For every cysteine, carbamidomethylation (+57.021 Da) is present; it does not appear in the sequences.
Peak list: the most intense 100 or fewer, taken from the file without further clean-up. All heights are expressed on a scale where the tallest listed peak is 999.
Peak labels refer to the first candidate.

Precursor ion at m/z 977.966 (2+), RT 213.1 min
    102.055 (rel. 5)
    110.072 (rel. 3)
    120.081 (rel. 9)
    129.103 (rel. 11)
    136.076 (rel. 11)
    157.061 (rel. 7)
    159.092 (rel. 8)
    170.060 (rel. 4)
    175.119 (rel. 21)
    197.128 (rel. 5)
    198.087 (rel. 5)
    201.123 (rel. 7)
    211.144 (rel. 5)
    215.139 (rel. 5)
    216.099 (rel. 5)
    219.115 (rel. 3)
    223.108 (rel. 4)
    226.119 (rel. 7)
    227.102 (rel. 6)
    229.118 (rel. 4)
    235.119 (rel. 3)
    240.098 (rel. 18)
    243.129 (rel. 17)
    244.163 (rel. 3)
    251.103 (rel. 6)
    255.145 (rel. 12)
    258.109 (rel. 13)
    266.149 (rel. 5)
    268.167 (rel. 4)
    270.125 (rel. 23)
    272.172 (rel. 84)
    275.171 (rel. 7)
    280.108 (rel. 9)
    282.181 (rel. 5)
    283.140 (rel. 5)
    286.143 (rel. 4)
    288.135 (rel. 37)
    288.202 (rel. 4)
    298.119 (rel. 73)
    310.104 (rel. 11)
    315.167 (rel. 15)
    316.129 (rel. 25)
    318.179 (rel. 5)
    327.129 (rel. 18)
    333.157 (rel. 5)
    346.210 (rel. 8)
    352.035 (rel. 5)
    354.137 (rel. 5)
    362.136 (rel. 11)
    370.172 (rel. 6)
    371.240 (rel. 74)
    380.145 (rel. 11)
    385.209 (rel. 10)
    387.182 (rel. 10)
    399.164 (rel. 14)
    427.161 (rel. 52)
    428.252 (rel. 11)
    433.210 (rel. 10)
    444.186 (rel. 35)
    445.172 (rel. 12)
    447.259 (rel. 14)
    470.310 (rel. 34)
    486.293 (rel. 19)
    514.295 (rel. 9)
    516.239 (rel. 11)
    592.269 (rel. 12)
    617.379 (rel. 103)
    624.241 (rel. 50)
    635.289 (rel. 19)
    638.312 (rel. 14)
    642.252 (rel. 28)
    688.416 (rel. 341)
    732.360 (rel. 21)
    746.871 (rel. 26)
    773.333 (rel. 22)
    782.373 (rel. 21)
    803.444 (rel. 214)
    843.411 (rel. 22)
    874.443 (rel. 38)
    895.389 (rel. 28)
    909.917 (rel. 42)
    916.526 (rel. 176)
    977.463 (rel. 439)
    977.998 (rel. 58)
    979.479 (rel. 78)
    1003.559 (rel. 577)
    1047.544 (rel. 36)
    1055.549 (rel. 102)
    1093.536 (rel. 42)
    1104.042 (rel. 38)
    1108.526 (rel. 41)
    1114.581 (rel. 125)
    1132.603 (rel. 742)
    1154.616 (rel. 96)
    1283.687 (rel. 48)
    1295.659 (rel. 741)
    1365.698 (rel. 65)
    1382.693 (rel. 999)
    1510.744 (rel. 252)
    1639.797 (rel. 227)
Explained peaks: 175.119 is y1, 272.172 is y2, 371.240 is y3, 470.310 is y4, 617.379 is y5, 688.416 is y6, 803.444 is y7, 916.526 is y8, 1003.559 is y9, 1132.603 is y10, 1295.659 is y11, 1382.693 is y12, 1510.744 is y13, 1639.797 is y14, 316.129 is b2, 445.172 is b3, 255.145 is y2-NH3, 1114.581 is y10-H2O, 746.871 is y13-H2O++, 298.119 is b2-H2O, 427.161 is b3-H2O, 642.252 is b5-H2O, 102.055 is a1, 288.135 is a2, 197.128 is internal-VP, 198.087 is internal-QS-H2O, 201.123 is internal-SL, 216.099 is internal-QS, 219.115 is internal-AF, 223.108 is internal-SY-CO, 229.118 is internal-LD, 240.098 is internal-EQ-H2O, 251.103 is internal-SY, 258.109 is internal-EQ, 318.179 is internal-AFV, 346.210 is internal-FVV, 362.136 is internal-SYE-H2O, 380.145 is internal-SYE, 433.210 is internal-DAFV, 444.186 is internal-WEQ, 120.081 is Imm-F, 136.076 is Imm-Y, 159.092 is Imm-W
Match: EWEQSYESLDAFVVPR
Match confidence: confident, 99%
PTMs: none
Chemical formula: C89H127N21O29
Theoretical neutral mass: 1953.9109 Da
Share of listed intensity explained: 76%
Cleavages seen: 14 of 15
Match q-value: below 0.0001
From protein: V-type proton ATPase subunit C (BN1205_100750, B6K9L7)
Residues: 215-230
Residues whose order the peaks leave open: E1-W2

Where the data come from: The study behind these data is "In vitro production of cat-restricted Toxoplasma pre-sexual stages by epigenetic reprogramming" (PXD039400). Organisms in this study: Homo sapiens and Toxoplasma gondii RH. Recorded for this sample: strain: RH AP2XII-1 mAID / AP2XI-2 mAID; material: infected human foreskin fibroblast cells; genotype: AP2XII-1 and AP2XI-2 conditional double knockdown (auxin-inducible degron); treatment: indole-3-acetic acid (AP2 depletion); time: 48 h; medium: DMEM with 10% fetal bovine serum. Cleavage enzyme: trypsin. Which instrument? Q Exactive HF.